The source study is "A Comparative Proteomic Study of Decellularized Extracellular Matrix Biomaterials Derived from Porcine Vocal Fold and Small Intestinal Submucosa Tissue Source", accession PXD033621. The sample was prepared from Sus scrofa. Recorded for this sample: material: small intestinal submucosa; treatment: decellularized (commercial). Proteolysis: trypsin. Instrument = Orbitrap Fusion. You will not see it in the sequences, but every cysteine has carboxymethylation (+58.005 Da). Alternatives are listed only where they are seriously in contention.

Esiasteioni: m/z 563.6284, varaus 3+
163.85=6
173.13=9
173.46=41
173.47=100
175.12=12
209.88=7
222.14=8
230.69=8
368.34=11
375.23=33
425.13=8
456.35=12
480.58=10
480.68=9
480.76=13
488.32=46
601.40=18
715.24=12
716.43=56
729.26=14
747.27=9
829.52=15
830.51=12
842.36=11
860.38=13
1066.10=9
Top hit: GAGTDEDTLIDIIVTR
Est. probability: 0.90
PTMs: none
Molecular formula: C71H121N19O28
Source protein: Annexin (ANXA13, A0A8D1KGY7)
Protein's organism: Sus scrofa
Precursor neutral mass: 1687.863 Da
Annotation:
163.85=6 <none>
173.13=9 <none>
173.46=41 <none>
173.47=100 <none>
175.12=12 <y1>
209.88=7 <none>
222.14=8 <none>
230.69=8 <none>
368.34=11 <none>
375.23=33 <y3>
425.13=8 <none>
456.35=12 <none>
480.58=10 <none>
480.68=9 <none>
480.76=13 <none>
488.32=46 <y4>
601.40=18 <y5>
715.24=12 <none>
716.43=56 <y6>
729.26=14 <b8-18>
747.27=9 <b8>
829.52=15 <y7>
830.51=12 <none>
842.36=11 <b9-18>
860.38=13 <b9>
1066.10=9 <none>